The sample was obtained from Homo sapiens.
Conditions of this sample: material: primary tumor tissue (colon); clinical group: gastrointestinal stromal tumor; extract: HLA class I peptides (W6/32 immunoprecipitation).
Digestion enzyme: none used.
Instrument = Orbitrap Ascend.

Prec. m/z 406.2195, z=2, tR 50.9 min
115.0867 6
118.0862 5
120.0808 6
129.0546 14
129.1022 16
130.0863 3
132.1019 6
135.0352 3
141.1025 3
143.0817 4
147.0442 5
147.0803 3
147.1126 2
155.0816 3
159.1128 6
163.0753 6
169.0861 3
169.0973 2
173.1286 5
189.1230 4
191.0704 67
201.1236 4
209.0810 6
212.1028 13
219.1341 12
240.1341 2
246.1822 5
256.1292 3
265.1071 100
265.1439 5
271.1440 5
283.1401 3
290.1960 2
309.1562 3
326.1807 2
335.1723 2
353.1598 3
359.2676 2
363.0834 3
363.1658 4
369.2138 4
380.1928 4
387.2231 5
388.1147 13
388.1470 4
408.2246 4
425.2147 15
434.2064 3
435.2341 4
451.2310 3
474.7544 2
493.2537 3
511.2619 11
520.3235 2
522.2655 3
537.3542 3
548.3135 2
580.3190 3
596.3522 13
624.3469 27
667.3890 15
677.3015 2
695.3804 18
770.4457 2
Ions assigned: y1 (132.1019) | y2 (219.1341) | y4 (387.2231) | b2 (143.0817) | b5 (425.2147) | b6 (522.2655) | y2-H2O (201.1236) | y4-H2O (369.2138) | a2 (115.0867)
Interpretation: AAAPNPASL, probability 90%
Modified residues: none
Molecular formula: C35H58N10O12
Calculated monoisotopic mass: 810.4236 Da
Precursor error: +1.1 ppm
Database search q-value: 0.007
Organism: Homo sapiens
Measured neutral mass: 810.424 Da